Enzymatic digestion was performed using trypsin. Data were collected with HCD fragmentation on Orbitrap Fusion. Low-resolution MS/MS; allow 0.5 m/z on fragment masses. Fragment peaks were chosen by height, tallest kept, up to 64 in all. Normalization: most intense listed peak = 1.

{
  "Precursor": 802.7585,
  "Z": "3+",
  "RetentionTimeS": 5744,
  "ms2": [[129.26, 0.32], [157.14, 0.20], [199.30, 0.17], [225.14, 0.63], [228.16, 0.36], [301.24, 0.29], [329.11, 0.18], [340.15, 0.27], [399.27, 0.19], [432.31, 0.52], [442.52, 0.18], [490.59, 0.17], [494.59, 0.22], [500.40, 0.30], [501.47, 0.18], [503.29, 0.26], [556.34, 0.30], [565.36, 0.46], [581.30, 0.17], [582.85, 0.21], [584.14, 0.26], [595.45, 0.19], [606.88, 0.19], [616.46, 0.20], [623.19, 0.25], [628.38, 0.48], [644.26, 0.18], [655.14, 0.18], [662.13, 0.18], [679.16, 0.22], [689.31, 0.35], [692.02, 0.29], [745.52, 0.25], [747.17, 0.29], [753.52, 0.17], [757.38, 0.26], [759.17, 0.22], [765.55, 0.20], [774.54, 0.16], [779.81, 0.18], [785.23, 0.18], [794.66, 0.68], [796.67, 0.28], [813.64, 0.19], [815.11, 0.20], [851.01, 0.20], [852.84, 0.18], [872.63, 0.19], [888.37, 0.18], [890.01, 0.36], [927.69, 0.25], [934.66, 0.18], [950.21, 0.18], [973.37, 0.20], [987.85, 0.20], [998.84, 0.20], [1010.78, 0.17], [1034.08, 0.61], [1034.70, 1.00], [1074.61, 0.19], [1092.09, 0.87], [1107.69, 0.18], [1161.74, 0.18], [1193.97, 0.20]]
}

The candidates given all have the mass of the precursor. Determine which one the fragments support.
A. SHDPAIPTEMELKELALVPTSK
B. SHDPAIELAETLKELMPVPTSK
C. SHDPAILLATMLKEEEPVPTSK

Best fit: B
Looking at matched b and y ions, we get 9 for A, 15 for B and 10 for C.

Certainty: 0.99
Annotation:
y1-H2O+	129.26
b2+	225.14
b3+	340.15
y4+	432.31
y10++	565.36
b11++	582.85
y6+	628.38
y8+	872.63
b16++	890.01
b9+	934.66
y17++	950.21
y19++	1034.08
y20++	1092.09